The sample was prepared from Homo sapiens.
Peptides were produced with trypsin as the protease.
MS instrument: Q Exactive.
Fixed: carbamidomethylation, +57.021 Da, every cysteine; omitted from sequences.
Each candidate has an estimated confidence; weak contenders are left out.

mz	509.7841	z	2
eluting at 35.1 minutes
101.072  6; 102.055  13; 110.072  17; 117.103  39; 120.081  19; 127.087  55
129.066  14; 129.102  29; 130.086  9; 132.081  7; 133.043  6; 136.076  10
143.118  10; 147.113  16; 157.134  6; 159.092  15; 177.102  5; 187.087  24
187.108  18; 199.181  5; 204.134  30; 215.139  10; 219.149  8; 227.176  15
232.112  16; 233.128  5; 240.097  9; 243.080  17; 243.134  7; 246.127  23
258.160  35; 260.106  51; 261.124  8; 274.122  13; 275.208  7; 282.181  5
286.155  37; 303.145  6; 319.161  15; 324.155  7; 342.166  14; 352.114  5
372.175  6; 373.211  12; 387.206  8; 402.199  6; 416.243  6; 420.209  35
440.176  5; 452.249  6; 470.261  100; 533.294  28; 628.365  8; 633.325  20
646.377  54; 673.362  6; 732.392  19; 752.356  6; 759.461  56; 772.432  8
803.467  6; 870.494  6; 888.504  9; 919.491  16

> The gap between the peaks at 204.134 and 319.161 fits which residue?
Gap 115.027: aspartate (D), residue mass 115.027.

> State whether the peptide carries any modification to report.
None to report.

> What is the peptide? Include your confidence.
VCILITDGK
Match probability: 0.99
Other contenders: none in contention

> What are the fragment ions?
129.10 = y1-H2O+ | 130.09 = y1-NH3+ | 133.04 = imm. C(cam) | 147.11 = y1+ | 187.11 = y2-NH3+ | 204.13 = y2+ | 232.11 = a2+ | 260.11 = b2+ | 319.16 = y3+ | 387.21 = internal CIL | 402.20 = y4-H2O+ | 420.21 = y4+ | 533.29 = y5+ | 628.37 = y6-H2O+ | 646.38 = y6+ | 759.46 = y7+ | 919.49 = y8+
Probable co-eluting peptide: VWVYPPEK, charge 2, m/z 509.27; its peaks: 286.16 = b2+ | 373.21 = y3+ | 470.26 = y4+ | 633.33 = y5+ | 732.39 = y6+